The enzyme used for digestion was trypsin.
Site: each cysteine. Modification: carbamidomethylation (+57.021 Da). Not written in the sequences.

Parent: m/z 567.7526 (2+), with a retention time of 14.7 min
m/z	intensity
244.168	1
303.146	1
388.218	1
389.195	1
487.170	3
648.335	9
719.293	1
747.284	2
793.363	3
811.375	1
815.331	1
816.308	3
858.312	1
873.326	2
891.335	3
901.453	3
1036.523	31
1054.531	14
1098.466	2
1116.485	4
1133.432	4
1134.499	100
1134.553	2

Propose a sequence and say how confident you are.
YRS[+79.9663]PYSGPK
Reliability: 99%

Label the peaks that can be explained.
y2: 244.168
b2-NH3: 303.146
y4: 388.218
b3-H3PO4: 389.195
b3: 487.170
y6: 648.335
a5: 719.293
b5: 747.284
b7-H3PO4: 793.363
y7: 815.331
b6-H2O: 816.308
b7-H2O: 873.326
b7: 891.335
precursor: 1134.499

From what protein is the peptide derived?
RNA-binding protein 39 (RBM39, Q14498), residues 95 to 103.

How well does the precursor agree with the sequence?
0.0 ppm, based on a calculated m/z of 567.7526.

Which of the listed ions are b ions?
b3, b5 and b7.